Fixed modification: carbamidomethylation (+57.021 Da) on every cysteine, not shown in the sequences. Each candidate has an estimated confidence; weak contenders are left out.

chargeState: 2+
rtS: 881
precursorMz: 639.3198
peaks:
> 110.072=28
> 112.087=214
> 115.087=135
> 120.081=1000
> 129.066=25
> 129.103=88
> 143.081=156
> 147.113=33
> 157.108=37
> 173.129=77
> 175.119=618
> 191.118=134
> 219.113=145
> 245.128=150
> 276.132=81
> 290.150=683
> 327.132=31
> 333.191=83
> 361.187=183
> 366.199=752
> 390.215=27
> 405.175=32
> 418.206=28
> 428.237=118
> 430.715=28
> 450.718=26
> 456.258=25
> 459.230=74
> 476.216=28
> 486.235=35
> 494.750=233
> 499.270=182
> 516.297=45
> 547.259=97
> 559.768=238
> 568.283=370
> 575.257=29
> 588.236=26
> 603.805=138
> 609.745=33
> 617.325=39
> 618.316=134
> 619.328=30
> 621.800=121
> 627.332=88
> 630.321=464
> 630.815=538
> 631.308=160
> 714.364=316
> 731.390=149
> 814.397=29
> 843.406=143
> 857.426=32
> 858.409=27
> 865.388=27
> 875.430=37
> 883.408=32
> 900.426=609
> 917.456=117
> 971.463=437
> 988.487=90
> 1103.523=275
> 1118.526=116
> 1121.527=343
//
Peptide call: AAFAGESQANRR
Reliability: 0.99
Formula: C52H84N20O18 | Theoretical neutral mass: 1276.6272 Da | Precursor error: -1.7 ppm | Bonds covered: 8 of 11 | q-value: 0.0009
Fragment assignments: 112.087 Imm-R-NH3; 115.087 a2; 120.081 Imm-F; 129.066 int(AG); 143.081 b2; 157.108 y1-H2O; 175.119 y1; 191.118 int(AF-CO); 219.113 int(AF); 276.132 int(FAG); 290.150 b3; 333.191 a4; 361.187 b4; 366.199 y6²⁺; 390.215 a5; 405.175 int(FAGE); 418.206 b5; 428.237 y3-NH3; 430.715 y7²⁺; 450.718 y8-NH3²⁺; 459.230 y8²⁺; 486.235 y9-NH3²⁺; 494.750 y9²⁺; 499.270 y4-NH3; 516.297 y4; 547.259 b6; 559.768 y10-NH3²⁺; 568.283 y10²⁺; 603.805 y11²⁺; 627.332 y5-NH3; 630.321 parent-H2O²⁺; 630.815 parent-NH3²⁺; 714.364 y6-NH3; 731.390 y6; 843.406 y7-NH3; 900.426 y8-NH3; 917.456 y8; 971.463 y9-NH3; 988.487 y9; 1103.523 b11; 1118.526 y10-NH3

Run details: Organism of origin: Methylocystis hydrogenophila. Cell pellets lysed by sonication in 2% sodium deoxycholate with TCEP at 95 °C, alkylated with iodoacetamide, digested with LysC and trypsin, SDC removed with TFA, C18 desalted; label-free LC-MS/MS on Q Exactive. Protease: trypsin. The instrument in this experiment was Q Exactive.